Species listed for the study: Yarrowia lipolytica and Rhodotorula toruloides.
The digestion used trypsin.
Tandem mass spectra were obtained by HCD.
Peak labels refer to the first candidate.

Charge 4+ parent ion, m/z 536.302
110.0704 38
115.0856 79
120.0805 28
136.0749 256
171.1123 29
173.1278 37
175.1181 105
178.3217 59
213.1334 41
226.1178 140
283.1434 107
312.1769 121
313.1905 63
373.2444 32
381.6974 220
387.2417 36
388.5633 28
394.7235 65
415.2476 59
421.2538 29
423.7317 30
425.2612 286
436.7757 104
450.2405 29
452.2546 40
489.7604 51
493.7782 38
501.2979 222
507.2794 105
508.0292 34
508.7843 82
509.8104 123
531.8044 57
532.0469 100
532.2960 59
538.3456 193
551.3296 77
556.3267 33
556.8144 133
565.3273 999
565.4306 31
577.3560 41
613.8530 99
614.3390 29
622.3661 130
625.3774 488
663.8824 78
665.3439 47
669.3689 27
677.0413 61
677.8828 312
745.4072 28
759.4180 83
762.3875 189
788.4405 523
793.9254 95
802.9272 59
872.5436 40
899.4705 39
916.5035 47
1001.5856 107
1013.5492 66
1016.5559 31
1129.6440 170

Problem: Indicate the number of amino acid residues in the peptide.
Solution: Residues: 18.

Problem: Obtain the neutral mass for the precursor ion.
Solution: Take the m/z, subtract 1.00728, multiply what remains by 4, and you get 2141.179 Da.

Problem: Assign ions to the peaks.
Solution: 175.1181 [y1+ +R]; 312.1769 [y2+ +H]; 425.2612 [y3+ +L]; 213.1334 [y3++]; 538.3456 [y4+ +I]; 625.3774 [y5+ +S]; 313.1905 [y5++]; 788.4405 [y6+ +Y]; 394.7235 [y6++]; 916.5035 [y7+ +Q]; 1013.5492 [y8+ +P]; 507.2794 [y8++]; 493.7782 [y16++++]; 677.0413 [y17+++ +G]; 508.0292 [y17++++]; 171.1123 [b2+ +LG]; 421.2538 [b4+ +LH]; 577.3560 [b5+ +R]; 387.2417 [b7++ +PV]; 872.5436 [b8+ +V]; 436.7757 [b8++]; 1001.5856 [b9+ +E]; 501.2979 [b9++]; 1129.6440 [b10+ +Q]; 565.3273 [b10++]; 613.8530 [b11++ +P]; 677.8828 [b12++ +Q]; 452.2546 [b12+++]; 759.4180 [b13++ +Y]; 802.9272 [b14++ +S]; 899.4705 [y7-NH3+]; 450.2405 [y7-NH3++]; 556.3267 [b10-H2O++]; 556.8144 [b10-NH3++]; 669.3689 [b12-NH3++]; 793.9254 [b14-H2O++]; 531.8044 [precursor-H2O++++]; 532.0469 [precursor-NH3++++]; 226.1178 [int QP]; 110.0704 [imm H]; 136.0749 [imm Y]; 532.2960 [precursor-NH3++++ isotope]

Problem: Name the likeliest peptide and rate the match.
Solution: LGLHRPVVEQPQYSILHR
Estimated confidence: very high, 99%
Also possible: none close